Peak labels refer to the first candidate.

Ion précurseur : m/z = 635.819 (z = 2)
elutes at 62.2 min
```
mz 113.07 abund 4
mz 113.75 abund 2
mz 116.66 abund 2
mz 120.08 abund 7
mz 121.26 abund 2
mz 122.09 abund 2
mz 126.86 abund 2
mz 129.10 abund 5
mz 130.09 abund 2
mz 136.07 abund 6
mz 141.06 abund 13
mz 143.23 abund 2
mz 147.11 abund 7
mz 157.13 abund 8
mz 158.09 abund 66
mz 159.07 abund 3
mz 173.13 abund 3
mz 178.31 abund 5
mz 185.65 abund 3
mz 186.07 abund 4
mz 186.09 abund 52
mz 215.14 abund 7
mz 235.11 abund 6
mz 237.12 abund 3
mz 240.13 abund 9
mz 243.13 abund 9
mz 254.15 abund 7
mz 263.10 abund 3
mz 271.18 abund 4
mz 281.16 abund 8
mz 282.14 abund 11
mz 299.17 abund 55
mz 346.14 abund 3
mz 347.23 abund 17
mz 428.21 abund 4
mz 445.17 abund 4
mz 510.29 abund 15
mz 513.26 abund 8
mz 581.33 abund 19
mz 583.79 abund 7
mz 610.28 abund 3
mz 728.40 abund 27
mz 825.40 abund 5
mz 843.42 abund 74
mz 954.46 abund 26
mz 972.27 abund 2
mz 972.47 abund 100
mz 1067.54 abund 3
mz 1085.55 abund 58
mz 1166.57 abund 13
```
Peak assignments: 147.11 [y1 +K], 347.23 [y3 +SL], 510.29 [y4 +Y], 581.33 [y5 +A], 728.40 [y6 +F], 843.42 [y7 +N[Deamidated]], 972.47 [y8 +E], 1085.55 [y9 +L], 186.09 [b2 +NA], 299.17 [b3 +L], 428.21 [b4 +E], 129.10 [y1-H2O], 130.09 [y1-NH3], 954.46 [y8-H2O], 1067.54 [y9-H2O], 281.16 [b3-H2O], 282.14 [b3-NH3], 158.09 [a2], 271.18 [a3], 215.14 [int. LE-CO], 235.11 [int. AY], 243.13 [int. LE], 263.10 [int. N[Deamidated]F], 120.08 [immonium F], 136.07 [immonium Y]
Possible peptides:
  NALEN[Deamidated]FAYSLK	secure
Chemical formula: C58H87N13O19 | Monoisotopic mass: 1269.6241 Da | Intensity explained: 83% | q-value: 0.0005 | Precursor neutral mass: 1269.623 Da | Stretches of unproven order: N1-A2, S9-L10

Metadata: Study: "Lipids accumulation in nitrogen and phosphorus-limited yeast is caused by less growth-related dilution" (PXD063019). The study covers Yarrowia lipolytica and Rhodotorula toruloides. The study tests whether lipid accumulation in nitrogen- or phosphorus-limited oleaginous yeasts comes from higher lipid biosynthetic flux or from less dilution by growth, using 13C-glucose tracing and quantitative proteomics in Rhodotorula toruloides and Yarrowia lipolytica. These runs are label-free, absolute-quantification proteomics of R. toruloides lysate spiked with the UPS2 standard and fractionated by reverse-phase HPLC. Experimental condition: strain: IFO0880; material: cells; method: label-free data-dependent acquisition, Orbitrap Fusion Lumos. Protein cleavage by trypsin. Precursor fragmentation: HCD.